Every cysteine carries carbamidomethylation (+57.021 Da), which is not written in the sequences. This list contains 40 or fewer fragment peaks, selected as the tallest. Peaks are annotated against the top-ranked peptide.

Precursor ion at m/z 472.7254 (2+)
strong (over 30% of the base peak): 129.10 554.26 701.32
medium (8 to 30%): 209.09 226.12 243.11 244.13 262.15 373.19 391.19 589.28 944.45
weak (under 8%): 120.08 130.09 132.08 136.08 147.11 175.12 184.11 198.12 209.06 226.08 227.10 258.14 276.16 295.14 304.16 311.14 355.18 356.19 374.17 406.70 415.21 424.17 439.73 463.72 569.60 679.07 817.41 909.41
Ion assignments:
- 120.08: imm. F
- 136.08: imm. Y
- 175.12: y1
- 226.12: b2-18
- 227.10: b2-17
- 244.13: b2
- 262.15: y2
- 311.14: int(FY)
- 373.19: b3-18
- 374.17: b3-17
- 391.19: b3
- 406.70: y6-17^2+
- 415.21: y6^2+
- 463.72: precursor-18^2+
- 554.26: b4
- 701.32: y5
- 944.45: precursor
Peptide: DKFYESR, probability 99%
Mods: none | Error: -3.9 ppm | Explained intensity: 67% | Bonds covered: 6 of 6 | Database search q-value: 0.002 | Protein: Single-strand telomeric DNA-binding protein GBP2, putative (PF3D7_1006800, Q8IJX3) | Taxon: Plasmodium falciparum | Measured neutral mass: 943.436 Da | Order taken from the database: none

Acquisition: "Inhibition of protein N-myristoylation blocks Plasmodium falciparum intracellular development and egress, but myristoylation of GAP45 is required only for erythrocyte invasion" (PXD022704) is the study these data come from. Species: Plasmodium falciparum 3D7. Experimental condition: strain: 3D7; material: schizont-stage parasites (saponin-lysed infected erythrocytes); treatment: vehicle (DMSO); time: 11 hours labelling, 34 to 45 hours post-invasion; medium: RPMI 1640 with Albumax II; extract: YnMyr-labelled proteins, neutravidin enriched. Protease for the digest: trypsin. Instrument of acquisition: Q Exactive.